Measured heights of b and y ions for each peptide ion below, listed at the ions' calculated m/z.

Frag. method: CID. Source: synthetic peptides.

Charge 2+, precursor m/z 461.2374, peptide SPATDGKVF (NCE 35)
166.086(5713) [y1]
185.092(3333) [b2]
256.129(3809) [b3]
265.155(1428) [y2]
329.164(952) [b7²⁺]
357.177(4285) [b4]
369.195(4285) [y7²⁺]
378.698(5239) [b8²⁺]
417.721(7617) [y8²⁺]
450.271(2856) [y4]
472.204(1428) [b5]
529.225(476) [b6]
565.298(10000) [y5]
657.320(3333) [b7]
666.346(7617) [y6]
737.383(6191) [y7]
756.389(5239) [b8]

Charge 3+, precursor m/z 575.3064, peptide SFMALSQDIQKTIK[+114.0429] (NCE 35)
235.108(1801) [b2]
261.156(1200) [y1]
366.148(600) [b3]
374.240(600) [y2]
422.766(200) [y6²⁺]
437.185(700) [b4]
475.287(200) [y3]
480.280(300) [y7²⁺]
544.309(800) [y8²⁺]
550.269(1500) [b5]
587.825(2500) [y9²⁺]
603.382(300) [y4]
625.316(300) [b11²⁺]
637.301(300) [b6]
644.367(3601) [y10²⁺]
675.840(900) [b12²⁺]
679.886(3101) [y11²⁺]
731.441(500) [y5]
732.382(400) [b13²⁺]
745.406(10000) [y12²⁺]
818.940(200) [y13²⁺]
880.387(200) [b8]
959.552(100) [y7]

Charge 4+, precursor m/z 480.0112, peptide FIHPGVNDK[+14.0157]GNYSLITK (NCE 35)
147.113(100) [y1]
181.126(100) [y3²⁺]
199.613(200) [b3²⁺]
237.668(200) [y4²⁺]
248.160(500) [y2]
261.160(200) [b2]
276.650(300) [b5²⁺]
281.184(100) [y5²⁺]
326.184(400) [b6²⁺]
361.245(2200) [y3]
362.716(600) [y6²⁺]
383.206(400) [b7²⁺]
384.880(100) [y10³⁺]
398.219(2700) [b3]
419.737(100) [y7²⁺]
422.894(400) [y11³⁺]
440.719(100) [b8²⁺]
448.248(300) [y8²⁺]
452.895(300) [b12³⁺]
455.917(300) [y12³⁺]
474.329(2800) [y4]
474.924(400) [y13³⁺]
507.275(10000) [y14³⁺]
511.775(100) [b9²⁺]
519.303(300) [y9²⁺]
540.285(300) [b10²⁺]
552.293(1500) [b5]
552.962(2700) [y15³⁺]
557.295(100) [b15³⁺]
561.361(900) [y5]
576.817(900) [y10²⁺]
590.656(1700) [y16³⁺]
590.977(1000) [b16³⁺]
597.307(2700) [b11²⁺]
633.838(1899) [y11²⁺]
651.361(400) [b6]
678.838(4199) [b12²⁺]
683.372(600) [y12²⁺]
711.883(400) [y13²⁺]
722.354(2000) [b13²⁺]
724.424(200) [y6]
760.409(1600) [y14²⁺]
778.896(900) [b14²⁺]
835.438(200) [b15²⁺]

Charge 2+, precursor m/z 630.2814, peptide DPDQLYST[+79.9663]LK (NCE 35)
213.087(300) [b2]
260.197(400) [y2]
328.114(1100) [b3]
402.699(200) [y6²⁺]
441.211(1600) [y3]
456.173(1200) [b4]
466.728(500) [y7²⁺]
524.242(800) [y8²⁺]
528.243(1400) [y4]
569.257(2600) [b5]
572.768(10000) [y9²⁺]
691.306(3301) [y5]
732.320(2000) [b6]
804.390(2300) [y6]
819.352(700) [b7]
932.449(200) [y7]
1047.476(700) [y8]
1113.450(100) [b9]

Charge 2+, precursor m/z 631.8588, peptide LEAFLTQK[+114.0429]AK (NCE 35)
218.150(500) [y2]
243.134(2700) [b2]
314.171(2800) [b3]
345.201(200) [y5²⁺]
401.743(300) [y6²⁺]
460.288(2000) [y3]
461.239(2100) [b4]
475.277(400) [y7²⁺]
510.795(7002) [y8²⁺]
558.806(100) [b9²⁺]
574.324(4600) [b5]
575.317(2800) [y9²⁺]
588.346(3601) [y4]
675.371(800) [b6]
689.394(10000) [y5]
802.478(6699) [y6]
803.430(2500) [b7]
949.547(3701) [y7]
1020.584(4199) [y8]
1045.568(1200) [b8]
1116.605(2100) [b9]

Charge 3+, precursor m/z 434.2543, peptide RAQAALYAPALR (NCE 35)
175.119(200) [y1]
228.650(2200) [y4²⁺]
249.643(600) [b5²⁺]
264.169(1300) [y5²⁺]
288.203(200) [y2]
306.185(1700) [b6²⁺]
345.700(2500) [y6²⁺]
356.204(100) [b3]
359.240(400) [y3]
387.716(4800) [b7²⁺]
402.242(1200) [y7²⁺]
423.235(10000) [b8²⁺]
427.241(1000) [b4]
456.293(9702) [y4]
471.761(100) [b9²⁺]
498.278(2300) [b5]
507.280(100) [b10²⁺]
527.330(3000) [y5]
537.309(200) [y10²⁺]
611.362(2800) [b6]
690.393(2400) [y6]
774.426(1200) [b7]
803.477(300) [y7]
845.463(700) [b8]

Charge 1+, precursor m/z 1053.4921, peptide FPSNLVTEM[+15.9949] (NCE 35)
332.160(200) [b3]
396.144(1100) [y3]
446.203(600) [b4]
495.212(800) [y4]
559.287(3201) [b5]
608.296(700) [y5]
658.356(10000) [b6]
722.339(500) [y6]
759.404(2200) [b7]
809.371(600) [y7]
888.446(8198) [b8]
906.424(1300) [y8]

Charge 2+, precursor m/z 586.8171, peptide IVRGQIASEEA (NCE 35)
213.160(400) [b2]
219.098(1000) [y2]
348.140(600) [y3]
369.261(1300) [b3]
413.251(400) [b8²⁺]
426.282(300) [b4]
435.172(1899) [y4]
477.772(2000) [b9²⁺]
506.209(2700) [y5]
530.275(500) [y10²⁺]
542.293(10000) [b10²⁺]
554.341(1801) [b5]
619.293(1400) [y6]
667.425(6299) [b6]
738.462(9102) [b7]
747.352(200) [y7]
804.373(800) [y8]
825.494(3201) [b8]
954.537(5898) [b9]
960.474(1100) [y9]

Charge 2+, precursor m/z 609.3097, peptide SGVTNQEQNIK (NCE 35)
244.129(1692) [b3]
260.197(1230) [y2]
345.177(2615) [b4]
374.240(4614) [y3]
437.225(461) [y7²⁺]
459.220(1077) [b5]
487.749(10000) [y8²⁺]
502.298(4614) [y4]
537.283(3691) [y9²⁺]
565.794(923) [y10²⁺]
587.278(3076) [b6]
631.341(7998) [y5]
716.321(1692) [b7]
759.400(7075) [y6]
844.380(2000) [b8]
873.442(8613) [y7]
958.422(2000) [b9]
974.490(9844) [y8]
1071.506(5537) [b10]
1073.559(461) [y9]

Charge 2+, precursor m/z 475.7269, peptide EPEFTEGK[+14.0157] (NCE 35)
161.128(200) [y1]
218.150(4700) [y2]
227.103(200) [b2]
347.193(4500) [y3]
356.145(200) [b3]
362.679(1700) [y6²⁺]
411.206(700) [y7²⁺]
448.240(10000) [y4]
595.309(3799) [y5]
724.351(1600) [y6]
733.304(500) [b6]
790.325(300) [b7]
821.404(100) [y7]

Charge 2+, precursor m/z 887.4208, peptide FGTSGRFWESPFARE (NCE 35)
304.162(100) [y2]
306.145(100) [b3]
375.199(300) [y3]
522.267(200) [y4]
578.265(500) [b10²⁺]
584.775(200) [y9²⁺]
606.299(1200) [b6]
619.320(2000) [y5]
626.791(400) [b11²⁺]
662.825(200) [y10²⁺]
691.336(800) [y11²⁺]
700.325(300) [b12²⁺]
706.352(10000) [y6]
734.852(500) [y12²⁺]
735.844(500) [b13²⁺]
753.368(600) [b7]
785.376(500) [y13²⁺]
813.894(6602) [b14²⁺]
835.394(1600) [y7]
939.447(1200) [b8]
1021.474(2700) [y8]
1068.490(9902) [b9]
1155.522(2300) [b10]
1168.542(3201) [y9]
1252.575(100) [b11]
1399.643(800) [b12]
1470.680(800) [b13]